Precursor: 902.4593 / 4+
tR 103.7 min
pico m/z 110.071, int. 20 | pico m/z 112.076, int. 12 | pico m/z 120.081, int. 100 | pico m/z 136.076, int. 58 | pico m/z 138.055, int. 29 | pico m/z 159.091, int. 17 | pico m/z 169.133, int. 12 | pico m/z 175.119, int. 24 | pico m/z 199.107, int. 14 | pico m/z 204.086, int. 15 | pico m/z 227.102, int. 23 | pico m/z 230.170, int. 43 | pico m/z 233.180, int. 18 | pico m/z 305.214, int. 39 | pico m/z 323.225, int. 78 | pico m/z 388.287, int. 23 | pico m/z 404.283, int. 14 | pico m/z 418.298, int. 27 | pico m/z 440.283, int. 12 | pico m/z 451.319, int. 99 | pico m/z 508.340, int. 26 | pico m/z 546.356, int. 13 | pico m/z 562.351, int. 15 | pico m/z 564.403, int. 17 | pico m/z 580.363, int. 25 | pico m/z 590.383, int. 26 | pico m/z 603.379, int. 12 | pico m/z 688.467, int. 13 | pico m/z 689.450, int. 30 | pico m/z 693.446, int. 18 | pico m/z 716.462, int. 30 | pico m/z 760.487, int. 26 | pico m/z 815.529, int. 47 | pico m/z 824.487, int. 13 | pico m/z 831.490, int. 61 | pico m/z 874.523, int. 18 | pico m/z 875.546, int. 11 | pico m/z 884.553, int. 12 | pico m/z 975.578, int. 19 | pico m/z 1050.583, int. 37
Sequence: (tmtpro)-VSVVANTPSGPVEAFDFDEYQPEMLEK(tmtpro)
Posterior probability: 90%
Could also be: -
PTMs: a TMTpro tag on the N-terminus and a TMTpro tag on K27
Precursor error: -0.4 ppm
Bond coverage: 11 of 26
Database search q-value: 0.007
Species: Homo sapiens
Measured neutral mass: 3605.808 Da
Matched peaks:
pico m/z 110.071, int. 20 unassigned | pico m/z 112.076, int. 12 unassigned | pico m/z 120.081, int. 100 imm(F) | pico m/z 136.076, int. 58 imm(Y) | pico m/z 138.055, int. 29 unassigned | pico m/z 159.091, int. 17 unassigned | pico m/z 169.133, int. 12 unassigned | pico m/z 175.119, int. 24 unassigned | pico m/z 199.107, int. 14 TP internal | pico m/z 204.086, int. 15 unassigned | pico m/z 227.102, int. 23 PE internal | pico m/z 230.170, int. 43 unassigned | pico m/z 233.180, int. 18 unassigned | pico m/z 305.214, int. 39 whole tag | pico m/z 323.225, int. 78 unassigned | pico m/z 388.287, int. 23 unassigned | pico m/z 404.283, int. 14 b1 | pico m/z 418.298, int. 27 unassigned | pico m/z 440.283, int. 12 unassigned | pico m/z 451.319, int. 99 y1 | pico m/z 508.340, int. 26 unassigned | pico m/z 546.356, int. 13 unassigned | pico m/z 562.351, int. 15 y2-H2O | pico m/z 564.403, int. 17 unassigned | pico m/z 580.363, int. 25 y2 | pico m/z 590.383, int. 26 b3 | pico m/z 603.379, int. 12 unassigned | pico m/z 688.467, int. 13 unassigned | pico m/z 689.450, int. 30 b4 | pico m/z 693.446, int. 18 y3 | pico m/z 716.462, int. 30 unassigned | pico m/z 760.487, int. 26 b5 | pico m/z 815.529, int. 47 unassigned | pico m/z 824.487, int. 13 y4 | pico m/z 831.490, int. 61 unassigned | pico m/z 874.523, int. 18 b6 | pico m/z 875.546, int. 11 unassigned | pico m/z 884.553, int. 12 unassigned | pico m/z 975.578, int. 19 b7 | pico m/z 1050.583, int. 37 y6

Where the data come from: The sample derives from Homo sapiens. The digestion used trypsin. Fragmentation: HCD; instrument: Orbitrap Exploris 480.